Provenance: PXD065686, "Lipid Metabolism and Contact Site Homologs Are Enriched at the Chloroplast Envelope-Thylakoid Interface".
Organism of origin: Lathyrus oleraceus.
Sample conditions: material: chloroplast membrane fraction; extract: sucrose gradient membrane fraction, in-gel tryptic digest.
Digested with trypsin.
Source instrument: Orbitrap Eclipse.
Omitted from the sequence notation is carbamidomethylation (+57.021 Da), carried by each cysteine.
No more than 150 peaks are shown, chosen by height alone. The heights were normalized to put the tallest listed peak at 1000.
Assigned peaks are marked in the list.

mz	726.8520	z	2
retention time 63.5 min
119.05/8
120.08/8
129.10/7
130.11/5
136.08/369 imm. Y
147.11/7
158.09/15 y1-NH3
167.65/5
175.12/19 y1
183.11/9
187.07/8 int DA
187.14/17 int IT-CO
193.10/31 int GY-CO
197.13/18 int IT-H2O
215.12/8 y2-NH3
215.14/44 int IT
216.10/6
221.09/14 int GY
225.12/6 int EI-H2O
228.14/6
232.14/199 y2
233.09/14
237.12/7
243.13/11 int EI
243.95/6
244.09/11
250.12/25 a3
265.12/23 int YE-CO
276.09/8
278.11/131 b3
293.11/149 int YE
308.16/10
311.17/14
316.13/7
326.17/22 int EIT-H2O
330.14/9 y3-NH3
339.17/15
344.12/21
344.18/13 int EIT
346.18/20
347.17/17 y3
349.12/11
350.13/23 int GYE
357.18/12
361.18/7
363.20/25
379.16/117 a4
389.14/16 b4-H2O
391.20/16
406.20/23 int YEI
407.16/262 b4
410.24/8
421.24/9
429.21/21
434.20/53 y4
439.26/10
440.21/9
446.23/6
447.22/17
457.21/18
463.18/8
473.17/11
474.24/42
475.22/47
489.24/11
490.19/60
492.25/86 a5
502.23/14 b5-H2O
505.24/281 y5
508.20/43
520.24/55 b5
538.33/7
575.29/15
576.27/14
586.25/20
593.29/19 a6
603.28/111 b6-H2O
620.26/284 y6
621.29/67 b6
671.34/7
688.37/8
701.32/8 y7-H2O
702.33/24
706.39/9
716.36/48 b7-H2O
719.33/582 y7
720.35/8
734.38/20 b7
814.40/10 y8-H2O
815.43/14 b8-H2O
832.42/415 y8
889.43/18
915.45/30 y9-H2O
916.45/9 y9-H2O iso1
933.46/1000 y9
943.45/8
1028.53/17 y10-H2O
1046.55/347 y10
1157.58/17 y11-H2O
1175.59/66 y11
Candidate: GGYEITIVDASDGR
Assignment confidence: firm, 99%
Alternative assignments: n/a
Precursor mass error: +0.1 ppm
Intensity explained: 88%
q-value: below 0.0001
Observed mass: 1451.689 Da
Order not fixed by the main ion series: G1-Y3